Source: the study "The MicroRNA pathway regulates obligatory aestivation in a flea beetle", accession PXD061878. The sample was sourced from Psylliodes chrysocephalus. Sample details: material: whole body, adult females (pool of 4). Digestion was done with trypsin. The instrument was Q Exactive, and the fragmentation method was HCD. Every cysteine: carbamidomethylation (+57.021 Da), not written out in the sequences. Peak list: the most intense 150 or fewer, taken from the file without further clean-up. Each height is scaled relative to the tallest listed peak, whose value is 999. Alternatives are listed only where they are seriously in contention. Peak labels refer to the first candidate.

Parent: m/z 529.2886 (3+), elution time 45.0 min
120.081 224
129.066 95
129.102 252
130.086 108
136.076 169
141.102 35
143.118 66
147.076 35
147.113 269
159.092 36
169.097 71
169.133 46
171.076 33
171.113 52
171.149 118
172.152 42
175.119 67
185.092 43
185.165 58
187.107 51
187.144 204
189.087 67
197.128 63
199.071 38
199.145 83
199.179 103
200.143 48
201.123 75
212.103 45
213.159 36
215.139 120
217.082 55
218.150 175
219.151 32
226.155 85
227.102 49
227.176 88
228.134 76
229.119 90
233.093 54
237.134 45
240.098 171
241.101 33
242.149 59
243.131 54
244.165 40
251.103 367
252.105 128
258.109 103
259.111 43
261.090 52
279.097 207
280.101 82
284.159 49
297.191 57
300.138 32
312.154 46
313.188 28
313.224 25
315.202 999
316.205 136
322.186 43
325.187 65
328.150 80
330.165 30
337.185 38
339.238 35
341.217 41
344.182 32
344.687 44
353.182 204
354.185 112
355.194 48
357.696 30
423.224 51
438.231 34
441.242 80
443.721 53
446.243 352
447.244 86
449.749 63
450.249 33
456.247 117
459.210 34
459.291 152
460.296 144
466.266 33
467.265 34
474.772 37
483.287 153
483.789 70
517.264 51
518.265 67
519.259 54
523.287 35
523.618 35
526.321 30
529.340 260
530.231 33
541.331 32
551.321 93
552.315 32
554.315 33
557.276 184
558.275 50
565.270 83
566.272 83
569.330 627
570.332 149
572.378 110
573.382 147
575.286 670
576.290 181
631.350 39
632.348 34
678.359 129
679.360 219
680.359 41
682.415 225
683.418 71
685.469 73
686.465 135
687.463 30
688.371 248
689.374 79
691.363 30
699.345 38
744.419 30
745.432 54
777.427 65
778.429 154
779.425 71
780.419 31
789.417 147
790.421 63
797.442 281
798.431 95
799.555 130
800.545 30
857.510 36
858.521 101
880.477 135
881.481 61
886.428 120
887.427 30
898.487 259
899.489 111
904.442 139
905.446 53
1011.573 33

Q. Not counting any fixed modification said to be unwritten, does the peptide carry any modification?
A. The answer is no.

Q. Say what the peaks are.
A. {"129.102": "y1-H2O", "130.086": "y1-NH3", "147.113": "y1", "169.097": "b3-H2O²⁺", "187.144": "int(TL-CO)", "189.087": "int(DT-CO)", "197.128": "int(TL-H2O)", "199.071": "int(DT-H2O)", "199.179": "int(LL-CO)", "201.123": "y2-NH3", "215.139": "int(TL)", "217.082": "int(DT)", "218.150": "y2", "219.151": "y2 13C", "226.155": "b2", "227.102": "int(PE)", "227.176": "int(LL)", "229.119": "int(LD)", "233.093": "int(EM-CO)", "261.090": "int(EM)", "297.191": "y3-H2O", "300.138": "int(MPA)", "312.154": "int(LDT-H2O)", "315.202": "y3", "316.205": "y3 13C", "328.150": "int(PET)", "330.165": "int(LDT)", "337.185": "b3-H2O", "344.182": "int(ETL)", "344.687": "y6²⁺", "355.194": "b3", "438.231": "b4-H2O", "443.721": "y8-H2O²⁺", "446.243": "y4", "447.244": "y4 13C", "449.749": "b8²⁺", "450.249": "b8²⁺ 13C", "456.247": "b4", "459.210": "int(DTIE)", "523.287": "prec-H2O³⁺", "523.618": "prec-H2O³⁺ 13C", "541.331": "a5", "551.321": "b5-H2O", "554.315": "int(PETLL)", "557.276": "y5-H2O", "558.275": "y5-H2O 13C", "569.330": "b5", "570.332": "b5 13C", "575.286": "y5", "576.290": "y5 13C", "682.415": "b6", "683.418": "b6 13C", "688.371": "y6", "689.374": "y6 13C", "789.417": "y7", "790.421": "y7 13C", "797.442": "b7", "880.477": "b8-H2O", "881.481": "b8-H2O 13C", "886.428": "y8-H2O", "887.427": "y8-H2O 13C", "898.487": "b8", "899.489": "b8 13C", "904.442": "y8", "905.446": "y8 13C", "1011.573": "b9"}

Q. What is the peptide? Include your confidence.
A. KPETLLDTIEMPAK
Probability: 0.99